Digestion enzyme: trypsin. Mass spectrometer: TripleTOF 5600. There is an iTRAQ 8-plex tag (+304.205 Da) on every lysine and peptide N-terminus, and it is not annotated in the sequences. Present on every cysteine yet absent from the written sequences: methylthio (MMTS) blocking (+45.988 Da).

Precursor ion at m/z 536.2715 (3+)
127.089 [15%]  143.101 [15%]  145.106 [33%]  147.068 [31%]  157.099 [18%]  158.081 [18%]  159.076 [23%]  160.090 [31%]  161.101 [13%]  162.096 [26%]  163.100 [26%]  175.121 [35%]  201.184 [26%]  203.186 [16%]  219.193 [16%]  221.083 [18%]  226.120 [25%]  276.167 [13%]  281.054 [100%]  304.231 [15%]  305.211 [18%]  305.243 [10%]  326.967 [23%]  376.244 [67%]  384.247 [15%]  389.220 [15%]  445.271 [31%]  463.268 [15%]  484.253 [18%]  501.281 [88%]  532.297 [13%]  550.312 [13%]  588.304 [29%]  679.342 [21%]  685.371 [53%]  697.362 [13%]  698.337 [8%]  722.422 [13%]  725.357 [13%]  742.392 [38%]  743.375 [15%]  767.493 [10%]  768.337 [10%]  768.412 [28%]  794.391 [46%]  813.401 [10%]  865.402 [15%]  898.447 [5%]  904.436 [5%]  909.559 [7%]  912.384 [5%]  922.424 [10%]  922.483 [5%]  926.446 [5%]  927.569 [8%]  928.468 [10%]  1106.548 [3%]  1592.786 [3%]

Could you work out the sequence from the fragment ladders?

The precursor m/z of 536.2715 at charge 3+ translates to a neutral mass of 1605.793 Da.

y ions, from the C-terminus, starting at water plus a proton (19.018):
y1 175.121: +156.103 = R
y2 276.167: +101.046 = T
y4 501.281: +225.114 = a gap that fits P + Q (order open)
y5 588.304: +87.023 = S
y6 685.371: +97.067 = P
y7 742.392: +57.021 = G
y ion 928.468: +186.076 = a gap that fits W, or A + D, or E + G (order open)
Last y ion to whole peptide (MH+): 678.33 = an unassigned stretch

b series, read from the N-terminus, starting from a proton (1.007):
b1 376.244: +375.237 = A with the terminal +304.21
b3 550.312: +174.068 = possibly S + S
b5 794.391: +244.079 = a gap that fits D + E, or M(+15.99) + P (order open)
b ion 1106.548: +312.157 = an unassigned stretch

The complement of y 928.468 lies 129.03 from b 550.312: E
The complement of y 928.468 lies 115.05 from b 794.391: D
The complement of y 742.392 lies 71.02 from b 794.391: A

That gives A[gap 174.068]EDAGPS[gap 225.114]TR; these steps do not settle the rest.

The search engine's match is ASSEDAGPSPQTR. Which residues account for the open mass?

SS weighs 174.064, for the gap of 174.068.
PQ weighs 225.111, for the gap of 225.114.
Its calculated mass is 1605.790 Da, and the precursor gives 1605.793.

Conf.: very high
Ions assigned: 501.281 y4; 376.244 b1; 685.371 y6; 794.391 b5; 742.392 y7; 175.121 y1; 445.271 b2-H2O; 588.304 y5; 226.120 internal AGP; 484.253 y4-NH3; 276.167 y2; 532.297 b3-H2O; 550.312 b3; 725.357 y7-NH3; 922.424 b7; 928.468 y9; 904.436 b7-H2O; 1106.548 b9